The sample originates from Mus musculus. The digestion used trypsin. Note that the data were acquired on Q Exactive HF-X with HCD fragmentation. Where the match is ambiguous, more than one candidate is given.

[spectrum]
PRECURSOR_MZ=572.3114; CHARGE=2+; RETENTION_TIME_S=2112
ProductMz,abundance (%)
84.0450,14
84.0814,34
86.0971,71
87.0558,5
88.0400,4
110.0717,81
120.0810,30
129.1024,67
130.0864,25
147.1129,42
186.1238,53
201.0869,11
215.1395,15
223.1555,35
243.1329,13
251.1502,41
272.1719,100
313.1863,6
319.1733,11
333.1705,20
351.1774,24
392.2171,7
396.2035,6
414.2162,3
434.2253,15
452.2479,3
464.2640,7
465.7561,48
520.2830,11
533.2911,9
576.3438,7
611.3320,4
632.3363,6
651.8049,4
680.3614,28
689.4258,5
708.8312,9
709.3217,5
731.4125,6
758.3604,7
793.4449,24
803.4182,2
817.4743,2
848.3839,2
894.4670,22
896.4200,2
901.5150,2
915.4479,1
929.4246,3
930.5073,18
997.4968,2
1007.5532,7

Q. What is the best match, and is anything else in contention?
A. NVHLFVTGEK (confidence 99%)

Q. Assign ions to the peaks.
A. 147.1129 [y1] | 434.2253 [y4] | 533.2911 [y5] | 680.3614 [y6] | 793.4449 [y7] | 930.5073 [y8] | 465.7561 [y8 2+] | 351.1774 [b3] | 464.2640 [b4] | 611.3320 [b5] | 997.4968 [b9] | 129.1024 [y1-H2O] | 130.0864 [y1-NH3] | 87.0558 [a1] | 186.1238 [a2] | 84.0450 [imm(E-H2O)] | 84.0814 [imm(K-NH3)] | 86.0971 [imm(L/I)] | 110.0717 [imm(H)] | 120.0810 [imm(F)]
Another precursor seems to contribute: HLYVVVDGSR (2+, m/z 572.81): 251.1502 [b2] | 319.1733 [y3] | 414.2162 [b3] | 632.3363 [y6] | 894.4670 [y8] | 1007.5532 [y9]